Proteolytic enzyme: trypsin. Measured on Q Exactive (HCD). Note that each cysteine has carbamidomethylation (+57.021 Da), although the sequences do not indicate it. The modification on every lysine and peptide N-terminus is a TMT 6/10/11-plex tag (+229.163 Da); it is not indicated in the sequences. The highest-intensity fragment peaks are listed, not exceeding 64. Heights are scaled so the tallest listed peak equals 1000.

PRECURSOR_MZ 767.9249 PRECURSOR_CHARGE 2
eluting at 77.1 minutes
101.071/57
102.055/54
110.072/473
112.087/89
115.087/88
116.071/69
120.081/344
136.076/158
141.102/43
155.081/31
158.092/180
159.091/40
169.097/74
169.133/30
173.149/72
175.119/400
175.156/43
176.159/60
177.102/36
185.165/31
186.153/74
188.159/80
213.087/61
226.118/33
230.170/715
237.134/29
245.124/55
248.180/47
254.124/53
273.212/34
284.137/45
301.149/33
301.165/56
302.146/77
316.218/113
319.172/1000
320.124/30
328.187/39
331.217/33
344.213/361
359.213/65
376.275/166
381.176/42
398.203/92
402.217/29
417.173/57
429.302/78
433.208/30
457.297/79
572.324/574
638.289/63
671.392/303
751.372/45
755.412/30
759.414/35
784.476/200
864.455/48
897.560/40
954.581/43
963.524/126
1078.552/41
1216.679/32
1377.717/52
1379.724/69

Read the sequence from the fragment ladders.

Charge 2+ and m/z 767.9249 put the neutral mass of the precursor at 1533.835 Da.

y ladder, starting at 19.018 for water plus a proton, read from the C-terminus:
y1 175.119: +156.101 = R
y3 319.172: +144.053 = a mass that would fit G + S
y ion 638.289: +319.117 = residues not identified by this step
y ion 751.372: +113.083 = L/I
y ion 864.455: +113.083 = L/I
y ion 963.524: +99.069 = V
y ion 1078.552: +115.028 = D
Step from the final y ion to the whole peptide (MH+): 456.29 = a mass that would fit A + R, or L/I + N, or Q + V, after taking off the terminal +229.16

b series, reading in from the N-terminus, initial value a proton (1.007):
b1 344.213: +343.206 = N with the terminal +229.16
b2 457.297: +113.084 = L/I
b3 572.324: +115.027 = D
b4 671.392: +99.068 = V
b5 784.476: +113.084 = L/I
b6 897.560: +113.084 = L/I
b7 954.581: +57.021 = G
b9 1216.679: +262.098 = a mass that would fit D + F, or M + M
From the last b ion up to MH+ less water: 300.15 = residues not identified by this step

Sequence with mass gaps: NLDVLLG[262.098 Da][144.053 Da]R. Each L may be isoleucine.

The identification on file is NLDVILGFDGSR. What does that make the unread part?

262.098 = FD (calculated 262.095)
144.053 = GS (calculated 144.053)
Total: 1533.835 Da calculated, 1533.835 Da from the precursor.

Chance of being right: 0.99
Labelled peaks: 175.119 -> y1 | 319.172 -> y3 | 638.289 -> y6 | 751.372 -> y7 | 864.455 -> y8 | 963.524 -> y9 | 1078.552 -> y10 | 344.213 -> b1 | 457.297 -> b2 | 572.324 -> b3 | 671.392 -> b4 | 784.476 -> b5 | 897.560 -> b6 | 954.581 -> b7 | 1216.679 -> b9 | 158.092 -> y1-NH3 | 245.124 -> y2-NH3 | 301.165 -> y3-H2O | 302.146 -> y3-NH3 | 417.173 -> y4-NH3 | 316.218 -> a1 | 429.302 -> a2 | 759.414 -> prec-NH3++ | 320.124 -> internal-GFD | 328.187 -> internal-LDV | 433.208 -> internal-LGFD | 112.087 -> immonium R-NH3 | 120.081 -> immonium F | 230.170 -> cleaved tag